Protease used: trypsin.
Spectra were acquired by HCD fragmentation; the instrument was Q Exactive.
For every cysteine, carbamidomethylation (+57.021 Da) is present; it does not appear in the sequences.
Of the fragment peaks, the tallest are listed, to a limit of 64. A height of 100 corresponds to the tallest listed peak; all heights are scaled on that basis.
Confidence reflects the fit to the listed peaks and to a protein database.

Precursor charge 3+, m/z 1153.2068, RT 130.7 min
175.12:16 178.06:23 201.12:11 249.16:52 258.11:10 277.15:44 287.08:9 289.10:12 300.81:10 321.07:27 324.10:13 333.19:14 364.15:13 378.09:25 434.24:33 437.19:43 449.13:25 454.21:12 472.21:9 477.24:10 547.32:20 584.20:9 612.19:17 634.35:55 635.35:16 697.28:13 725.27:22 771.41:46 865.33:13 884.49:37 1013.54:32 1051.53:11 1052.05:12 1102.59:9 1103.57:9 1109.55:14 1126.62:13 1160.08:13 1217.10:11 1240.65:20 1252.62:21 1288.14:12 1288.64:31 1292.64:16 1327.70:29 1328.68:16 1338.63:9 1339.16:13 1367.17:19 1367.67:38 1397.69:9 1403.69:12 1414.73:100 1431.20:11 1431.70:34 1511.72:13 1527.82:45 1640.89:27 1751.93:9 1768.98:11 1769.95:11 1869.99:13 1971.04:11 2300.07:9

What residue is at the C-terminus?
Arginine, R.

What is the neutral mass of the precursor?
Taking the proton mass 1.00728 off the m/z and then multiplying by 3 gives 3456.599 Da.

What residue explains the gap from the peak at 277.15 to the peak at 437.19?
Gap 160.04: cysteine (C) with carbamidomethylation, residue mass 160.03.

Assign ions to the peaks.
  175.12 y(1)
  333.19 y(3)
  434.24 y(4)
  547.32 y(5)
  634.35 y(6)
  771.41 y(7)
  884.49 y(8)
  1013.54 y(9)
  1126.62 y(10)
  1240.65 y(11)
  1327.70 y(12)
  1414.73 y(13)
  1527.82 y(14)
  1640.89 y(15)
  1768.98 y(16)
  1869.99 y(17)
  1971.04 y(18)
  1051.53 y(19)^2+
  1217.10 y(22)^2+
  1252.62 y(23)^2+
  1288.14 y(24)^2+
  1367.17 y(26)^2+
  1431.20 y(28)^2+
  277.15 b(2)
  437.19 b(3)
  725.27 b(6)
  1397.69 y(13)-NH3
  1751.93 y(16)-NH3
  865.33 b(8)-H2O
  249.16 a(2)
  697.28 a(6)
  201.12 internal IS
  258.11 internal AAD
  289.10 internal CGA
  321.07 internal CC
  324.10 internal YC
  378.09 internal CCG
  449.13 internal CCGA
  1288.64 y(24)^2+ iso1
  1367.67 y(26)^2+ iso1
  1431.70 y(28)^2+ iso1

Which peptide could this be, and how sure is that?
IYCCGAGTAADTDMTTQLISSNLELHSLTTGR [firm, 99%]

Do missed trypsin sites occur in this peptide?
No missed cleavages.

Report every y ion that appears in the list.
y1, y3, y4, y5, y6, y7, y8, y9, y10, y11, y12, y13, y14, y15, y16, y17, y18, y19, y22, y23, y24, y26 and y28.

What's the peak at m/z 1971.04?
The ion at m/z 1971.04 is y(18), corresponding to the last 18 residues (TTQLISSNLELHSLTTGR), charge 1+.

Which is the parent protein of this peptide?
Proteasome subunit beta type-7 (Psmb7, Q9JHW0), residues 84 to 115.